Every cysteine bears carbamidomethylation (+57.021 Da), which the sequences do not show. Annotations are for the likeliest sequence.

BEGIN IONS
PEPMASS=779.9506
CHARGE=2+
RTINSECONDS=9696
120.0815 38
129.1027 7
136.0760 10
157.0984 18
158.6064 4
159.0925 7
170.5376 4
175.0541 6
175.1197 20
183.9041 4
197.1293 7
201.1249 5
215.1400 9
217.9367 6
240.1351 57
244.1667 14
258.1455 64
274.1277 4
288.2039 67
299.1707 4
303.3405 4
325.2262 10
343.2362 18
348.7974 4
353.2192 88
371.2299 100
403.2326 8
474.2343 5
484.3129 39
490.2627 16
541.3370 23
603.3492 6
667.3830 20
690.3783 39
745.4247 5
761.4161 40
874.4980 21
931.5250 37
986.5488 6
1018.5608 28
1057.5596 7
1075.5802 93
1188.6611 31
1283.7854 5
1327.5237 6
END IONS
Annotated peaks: 371.2299 = b3; 1075.5802 = y11; 353.2192 = b3-H2O; 288.2039 = y2; 258.1455 = b2; 240.1351 = b2-H2O; 761.4161 = y7; 484.3129 = b4; 690.3783 = y6; 931.5250 = y9; 1188.6611 = y12; 1018.5608 = y10; 541.3370 = b5; 874.4980 = y8; 175.1197 = y1; 667.3830 = b7-H2O; 157.0984 = b1; 343.2362 = a3; 490.2627 = y4; 215.1400 = int(TL); 403.2326 = y3; 197.1293 = int(TL-H2O); 129.1027 = a1; 1057.5596 = y11-H2O; 603.3492 = y5; 201.1249 = int(SI)
Proposed sequence: [Carbamyl]-LTLLGSGLASISDIR
Confidence: probable
Could also be: none close
Molecular formula: C67H119N19O23; Monoisotopic mass: 1557.8726 Da; Precursor error: +9.0 ppm; Explained intensity: 86%; Bonds covered: 14 of 14; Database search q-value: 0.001; Protein match: VWFA domain-containing protein (NEMVEDRAFT_v1g242423, A7S2L7); Protein's organism: Nematostella vectensis; Neutral mass: 1557.887 Da

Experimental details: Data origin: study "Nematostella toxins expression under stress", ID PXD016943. The sample originates from Nematostella vectensis. Sample conditions: material: whole polyps (3 females pooled); strain: North Carolina population; treatment: control (20 °C, normal conditions). Proteolysis: trypsin. Data were collected with HCD fragmentation on Q Exactive.